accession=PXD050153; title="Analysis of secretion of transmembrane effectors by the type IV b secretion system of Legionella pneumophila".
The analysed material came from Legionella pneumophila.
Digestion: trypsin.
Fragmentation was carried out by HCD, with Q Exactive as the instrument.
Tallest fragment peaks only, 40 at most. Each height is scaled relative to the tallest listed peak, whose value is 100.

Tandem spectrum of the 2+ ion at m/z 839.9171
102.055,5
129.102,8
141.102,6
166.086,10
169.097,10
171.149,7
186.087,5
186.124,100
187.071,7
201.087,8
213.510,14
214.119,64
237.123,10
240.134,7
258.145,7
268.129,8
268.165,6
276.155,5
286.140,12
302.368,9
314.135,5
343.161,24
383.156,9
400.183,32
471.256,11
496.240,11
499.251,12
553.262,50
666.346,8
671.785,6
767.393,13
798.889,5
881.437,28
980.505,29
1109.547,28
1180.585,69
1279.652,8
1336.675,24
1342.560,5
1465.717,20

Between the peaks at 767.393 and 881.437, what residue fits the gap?
The interval measures 114.044 and matches asparagine (N), residue mass 114.043.

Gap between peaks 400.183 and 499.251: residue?
The difference is 99.068, which corresponds to valine (V), residue mass 99.068.

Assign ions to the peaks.
186.124 (a2); 1180.585 (y11); 214.119 (b2); 553.262 (y5); 400.183 (b4); 980.505 (y9); 881.437 (y8); 1109.547 (y10); 1336.675 (y13); 343.161 (b3); 1465.717 (y14); 767.393 (y7); 286.140 (int VEG); 499.251 (b5); 471.256 (a5); 496.240 (y4); 383.156 (b4-NH3); 666.346 (y6); 268.129 (int VEG-H2O); 1279.652 (y12); 129.102 (y1-H2O); 201.087 (int AE); 187.071 (int EG); 258.145 (y2-H2O); 276.155 (y2); 102.055 (E immonium)

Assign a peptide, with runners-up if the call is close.
NVEGVAEVNTIGGYEK
Estimated probability: 0.99

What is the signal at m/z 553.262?
m/z 553.262, ion y5, the last 5 residues (GGYEK), charge 1+.

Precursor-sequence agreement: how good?
m/z (calc) = 839.9178; error = -0.8 ppm.

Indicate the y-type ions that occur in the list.
y2, y4, y5, y6, y7, y8, y9, y10, y11, y12, y13 and y14.